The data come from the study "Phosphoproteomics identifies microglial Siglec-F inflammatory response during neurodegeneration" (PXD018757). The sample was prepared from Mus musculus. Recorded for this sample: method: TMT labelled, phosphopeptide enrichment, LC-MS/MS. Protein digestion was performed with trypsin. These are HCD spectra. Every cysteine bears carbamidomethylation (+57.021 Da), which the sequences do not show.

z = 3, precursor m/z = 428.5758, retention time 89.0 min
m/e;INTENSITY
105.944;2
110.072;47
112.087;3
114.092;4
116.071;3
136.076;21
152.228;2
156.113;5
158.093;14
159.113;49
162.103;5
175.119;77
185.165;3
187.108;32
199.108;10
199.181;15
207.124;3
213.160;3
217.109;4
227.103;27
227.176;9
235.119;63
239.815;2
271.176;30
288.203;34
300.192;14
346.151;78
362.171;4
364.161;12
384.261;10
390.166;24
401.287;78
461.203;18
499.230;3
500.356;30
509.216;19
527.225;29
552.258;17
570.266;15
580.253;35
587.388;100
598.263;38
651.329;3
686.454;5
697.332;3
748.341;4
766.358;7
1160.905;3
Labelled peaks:
175.119: y1 +R
288.203: y2 +L
401.287: y3 +L
500.356: y4 +V
587.388: y5 +S
686.454: y6 +V
235.119: b2 +HP
364.161: b3 +E
527.225: b4 +Y
598.263: b5 +A
697.332: b6 +V
158.093: y1-17
271.176: y2-17
384.261: y3-17
217.109: b2-18
346.151: b3-18
509.216: b4-18
580.253: b5-18
766.358: b7-18
207.124: a2
499.230: a4
570.266: a5
159.113: internal VS-28
185.165: internal VL-28
187.108: internal VS
199.108: internal PE-28
199.181: internal LL-28
213.160: internal VL
227.103: internal PE
227.176: internal LL
300.192: internal SVL
390.166: internal PEY
461.203: internal PEYA
110.072: Imm-H
112.087: Imm-R-17
136.076: Imm-Y
Leading candidate: HPEYAVSVLLR (prob. 99%)
Formula: C59H94N16O16
Error: +1.7 ppm
Backbone bonds with an ion: 9 of 10
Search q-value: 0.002
Organism: Bos taurus
Residues the ladder does not order: H1-P2